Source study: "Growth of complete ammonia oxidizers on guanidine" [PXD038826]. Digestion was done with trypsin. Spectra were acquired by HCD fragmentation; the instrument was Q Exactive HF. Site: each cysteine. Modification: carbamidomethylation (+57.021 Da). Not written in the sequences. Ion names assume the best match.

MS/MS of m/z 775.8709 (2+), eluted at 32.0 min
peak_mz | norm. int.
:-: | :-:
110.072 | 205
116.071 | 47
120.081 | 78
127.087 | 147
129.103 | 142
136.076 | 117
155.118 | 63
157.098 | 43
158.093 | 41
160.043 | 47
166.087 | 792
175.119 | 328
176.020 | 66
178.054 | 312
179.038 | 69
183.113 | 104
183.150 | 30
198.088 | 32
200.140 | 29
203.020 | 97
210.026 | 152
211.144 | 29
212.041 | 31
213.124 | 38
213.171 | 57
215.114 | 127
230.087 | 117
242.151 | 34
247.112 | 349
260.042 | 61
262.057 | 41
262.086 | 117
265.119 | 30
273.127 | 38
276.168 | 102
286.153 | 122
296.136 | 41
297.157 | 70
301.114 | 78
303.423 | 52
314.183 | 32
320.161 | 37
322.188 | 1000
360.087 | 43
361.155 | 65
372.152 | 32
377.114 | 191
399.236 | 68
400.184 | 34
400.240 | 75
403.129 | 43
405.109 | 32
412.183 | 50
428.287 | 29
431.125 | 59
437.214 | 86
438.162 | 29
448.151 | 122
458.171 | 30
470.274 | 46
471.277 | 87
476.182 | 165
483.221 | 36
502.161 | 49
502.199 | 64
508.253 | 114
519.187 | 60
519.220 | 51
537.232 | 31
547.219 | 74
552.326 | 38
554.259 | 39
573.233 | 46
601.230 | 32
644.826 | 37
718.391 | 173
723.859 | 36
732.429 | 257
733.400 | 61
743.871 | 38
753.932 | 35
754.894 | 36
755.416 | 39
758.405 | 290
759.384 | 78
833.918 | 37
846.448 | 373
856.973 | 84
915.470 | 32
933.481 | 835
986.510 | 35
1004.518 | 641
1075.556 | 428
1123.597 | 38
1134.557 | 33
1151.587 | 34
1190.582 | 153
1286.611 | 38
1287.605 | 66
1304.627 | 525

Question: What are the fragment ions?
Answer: {"120.081": "imm. F", "158.093": "y1-NH3", "175.119": "y1", "183.113": "b2-CH4SO", "183.150": "internal PI-CO", "211.144": "internal PI", "247.112": "b2", "262.086": "internal M[Oxidation]N", "297.157": "b3-CH4SO", "301.114": "internal NDA", "322.188": "y2", "361.155": "b3", "372.152": "internal NDAA", "377.114": "internal M[Oxidation]ND", "412.183": "b4-CH4SO", "437.214": "y3", "448.151": "internal M[Oxidation]NDA", "458.171": "b4-H2O", "476.182": "b4", "483.221": "b5-CH4SO", "508.253": "y4", "547.219": "b5", "554.259": "b6-CH4SO", "601.230": "b6-NH3", "718.391": "y6", "743.871": "precursor-CH4SO^2+", "846.448": "y8", "915.470": "y9-H2O", "933.481": "y9", "986.510": "y10-H2O", "1004.518": "y10", "1075.556": "y11", "1190.582": "y12", "1286.611": "y13-H2O", "1287.605": "y13-NH3", "1304.627": "y13"}

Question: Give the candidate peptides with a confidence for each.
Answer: VM[Oxidation]NDAASAGPIADFR (high)

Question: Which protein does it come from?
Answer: PEP-CTERM protein-sorting domain-containing protein (NITINOP_3193, A0A0S4KVL6), residues 96 to 110.

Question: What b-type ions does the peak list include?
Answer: b2, b3, b4 and b5.

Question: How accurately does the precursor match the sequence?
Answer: The theoretical m/z is 775.8670, which gives an error of +5.0 ppm.